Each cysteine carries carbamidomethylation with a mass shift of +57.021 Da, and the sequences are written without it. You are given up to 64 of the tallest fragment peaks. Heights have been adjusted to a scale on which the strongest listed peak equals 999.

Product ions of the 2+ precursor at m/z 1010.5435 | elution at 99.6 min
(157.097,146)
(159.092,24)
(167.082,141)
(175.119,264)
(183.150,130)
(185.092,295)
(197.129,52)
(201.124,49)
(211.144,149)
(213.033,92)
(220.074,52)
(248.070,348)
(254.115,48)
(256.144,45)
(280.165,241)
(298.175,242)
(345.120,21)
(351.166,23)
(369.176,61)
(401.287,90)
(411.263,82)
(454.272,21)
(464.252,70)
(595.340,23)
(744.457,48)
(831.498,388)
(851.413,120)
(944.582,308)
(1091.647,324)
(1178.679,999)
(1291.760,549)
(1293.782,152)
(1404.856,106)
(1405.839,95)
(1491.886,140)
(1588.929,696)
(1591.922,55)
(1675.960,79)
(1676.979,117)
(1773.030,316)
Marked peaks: {"y(1) +R": 175.119, "y(3) +LL": 401.287, "y(6) +TIE": 744.457, "y(7) +S": 831.498, "y(8) +L": 944.582, "y(9) +F": 1091.647, "y(10) +S": 1178.679, "y(11) +L": 1291.760, "y(12) +L": 1404.856, "y(13) +S": 1491.886, "y(14) +P": 1588.929, "y(15) +S": 1675.960, "y(16) +P": 1773.030, "b(2) +SC": 248.070, "b(3) +P": 345.120, "a(2)": 220.074, "int(PS-CO)": 157.097, "int(PS-H2O)": 167.082, "int(PS)": 185.092, "int(SL)": 201.124, "int(PSL-H2O)": 280.165, "int(PSL)": 298.175, "int(PSPS)": 369.176, "int(PSLL)": 411.263}
Possible sequences:
#1 SCPSPSLLSFLSTIELLR: 99%
Mods: only the fixed ones
Chemical formula: C90H150N22O28S
Error: +0.7 ppm
Explained intensity: 83%
Order not shown by the fragments: S1-C2, T13-E15

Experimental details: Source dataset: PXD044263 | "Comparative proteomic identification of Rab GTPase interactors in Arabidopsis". The sample analysed here came from Arabidopsis thaliana. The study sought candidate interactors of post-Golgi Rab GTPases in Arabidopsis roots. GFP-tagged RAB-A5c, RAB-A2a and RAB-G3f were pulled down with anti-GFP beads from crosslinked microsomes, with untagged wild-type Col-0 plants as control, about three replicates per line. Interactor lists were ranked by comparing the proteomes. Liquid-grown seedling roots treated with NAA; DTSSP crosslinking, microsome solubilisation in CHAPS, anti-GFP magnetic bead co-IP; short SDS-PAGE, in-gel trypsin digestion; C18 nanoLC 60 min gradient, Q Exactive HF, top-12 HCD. Sample details: strain: Col-0; material: roots; treatment: naphthyl acetic acid; dose: 5 µM; time: 3 days after treatment (17 days growth); medium: 0.3x Murashige and Skoog, 1% sucrose, liquid; extract: anti-GFP co-immunoprecipitation of crosslinked microsomes. Digest: trypsin.